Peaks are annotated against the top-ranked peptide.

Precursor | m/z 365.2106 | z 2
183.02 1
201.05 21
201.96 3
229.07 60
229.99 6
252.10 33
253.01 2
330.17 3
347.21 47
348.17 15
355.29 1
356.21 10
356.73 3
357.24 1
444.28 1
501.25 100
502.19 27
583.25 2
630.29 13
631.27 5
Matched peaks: 347.21 y3 +TVK | 501.25 y5 +PG | 229.07 b2 +EV | 330.17 y3-17 | 201.05 a2 | 356.21 precursor-18(2+) | 502.19 y5 isotope
Candidates:
  EVPGTVK | 0.80
Observed mass: 728.407 Da

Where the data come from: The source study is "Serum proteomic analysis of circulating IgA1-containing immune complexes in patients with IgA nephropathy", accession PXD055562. Derived from Homo sapiens. Protein cleavage by trypsin. The measurements were made on LTQ Orbitrap Velos. Low-resolution MS/MS; allow 0.5 m/z on fragment masses.